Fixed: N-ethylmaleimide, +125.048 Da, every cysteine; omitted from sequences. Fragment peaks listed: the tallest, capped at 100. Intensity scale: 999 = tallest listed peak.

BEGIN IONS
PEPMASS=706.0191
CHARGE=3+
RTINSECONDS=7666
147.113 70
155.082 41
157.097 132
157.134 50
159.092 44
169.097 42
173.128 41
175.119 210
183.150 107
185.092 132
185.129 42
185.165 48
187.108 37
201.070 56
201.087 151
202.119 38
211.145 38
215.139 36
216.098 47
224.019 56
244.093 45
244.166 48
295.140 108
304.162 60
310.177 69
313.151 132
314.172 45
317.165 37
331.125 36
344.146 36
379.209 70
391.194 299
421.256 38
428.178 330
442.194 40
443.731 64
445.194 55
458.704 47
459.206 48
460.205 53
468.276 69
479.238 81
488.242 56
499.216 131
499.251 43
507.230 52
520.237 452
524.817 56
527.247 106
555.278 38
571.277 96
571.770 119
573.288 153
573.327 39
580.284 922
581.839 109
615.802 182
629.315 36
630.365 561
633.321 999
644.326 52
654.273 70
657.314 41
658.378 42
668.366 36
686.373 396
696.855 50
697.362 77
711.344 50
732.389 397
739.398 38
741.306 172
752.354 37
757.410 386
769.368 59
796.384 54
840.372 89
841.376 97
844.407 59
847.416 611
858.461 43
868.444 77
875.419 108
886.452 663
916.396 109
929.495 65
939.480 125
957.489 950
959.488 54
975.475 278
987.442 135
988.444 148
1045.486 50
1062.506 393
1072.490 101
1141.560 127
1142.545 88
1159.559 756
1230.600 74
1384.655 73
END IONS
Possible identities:
1) KTDDLLAEAPSQDVIESER (very strong, 99%)
Elemental formula: C88H146N24O36 | Calculated monoisotopic mass: 2115.0332 Da | Share of listed intensity explained: 75% | Backbone bonds with an ion: 15 of 18 | Source protein: Ribosome biogenesis protein BOP1 homolog (CG5033, Q7K0Y1) | Residues: 528-546 | Species: Drosophila melanogaster | Measured neutral mass: 2115.035 Da | Stretches of unproven order: K1-D4
What each peak is: y1 175.119, y2 304.162, y3 391.194, y4 520.237, y5 633.321, y5 2+ 317.165, y6 732.389, y7 847.416, y8 975.475, y8 2+ 488.242, y9 1062.506, y10 1159.559, y10 2+ 580.284, y11 1230.600, y11 2+ 615.802, b4 460.205, b5 573.288, b6 686.373, b7 757.410, b7 2+ 379.209, b8 886.452, b8 2+ 443.731, b9 957.489, b13 1384.655, y8-H2O 2+ 479.238, y9-NH3 1045.486, y10-H2O 2+ 571.277, y10-NH3 2+ 571.770, b4-H2O 442.194, b5-H2O 555.278, b6-H2O 668.366, b7-H2O 739.398, b8-H2O 868.444, b9-H2O 939.480, a6 658.378, a8 858.461, a9 929.495, internal PS-CO 157.097, internal LA-CO 157.134, internal AP 169.097, internal PS 185.092, internal LA 185.129, internal AE 201.087, internal SQ 216.098, internal QD 244.093, internal PSQ-H2O 295.140, internal PSQ 313.151, internal LAE 314.172, internal SQD 331.125, internal DDL 344.146, internal PSQD 428.178, internal TDDL 445.194, internal IESE 459.206, internal PSQDV 527.247

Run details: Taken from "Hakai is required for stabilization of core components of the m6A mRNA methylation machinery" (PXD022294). Sample organism: Drosophila melanogaster. Sample conditions: strain: S2R+; material: cells; genotype: control knockdown (lacZ dsRNA). Protease for the digest: trypsin. MS2 spectra: HCD, acquired on Q Exactive Plus.